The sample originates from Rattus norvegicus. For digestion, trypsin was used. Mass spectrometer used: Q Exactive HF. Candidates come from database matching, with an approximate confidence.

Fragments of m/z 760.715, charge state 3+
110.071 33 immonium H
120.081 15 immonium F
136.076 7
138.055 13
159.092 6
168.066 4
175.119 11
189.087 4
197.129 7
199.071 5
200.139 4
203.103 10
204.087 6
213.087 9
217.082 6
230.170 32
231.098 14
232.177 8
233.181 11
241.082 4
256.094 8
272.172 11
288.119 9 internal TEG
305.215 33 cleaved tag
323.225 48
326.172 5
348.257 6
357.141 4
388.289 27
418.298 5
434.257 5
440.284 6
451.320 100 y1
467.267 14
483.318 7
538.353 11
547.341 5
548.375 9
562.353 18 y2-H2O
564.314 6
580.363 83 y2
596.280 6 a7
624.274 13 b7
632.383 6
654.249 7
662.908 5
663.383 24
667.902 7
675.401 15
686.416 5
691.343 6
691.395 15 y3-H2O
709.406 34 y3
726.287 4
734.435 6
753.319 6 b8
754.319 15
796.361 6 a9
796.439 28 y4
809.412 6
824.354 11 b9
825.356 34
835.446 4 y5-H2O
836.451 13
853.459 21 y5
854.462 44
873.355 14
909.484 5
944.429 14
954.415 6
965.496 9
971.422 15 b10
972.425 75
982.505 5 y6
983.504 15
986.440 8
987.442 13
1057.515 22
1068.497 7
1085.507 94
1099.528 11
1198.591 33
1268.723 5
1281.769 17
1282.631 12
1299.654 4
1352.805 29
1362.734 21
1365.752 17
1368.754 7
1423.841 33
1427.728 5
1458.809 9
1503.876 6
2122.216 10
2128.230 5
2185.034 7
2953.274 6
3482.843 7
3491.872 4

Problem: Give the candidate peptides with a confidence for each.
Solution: VGGTDGHEAFLLTEGSEEK[TMTpro]
Assignment confidence: very strong

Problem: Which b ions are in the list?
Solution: b7, b8, b9 and b10.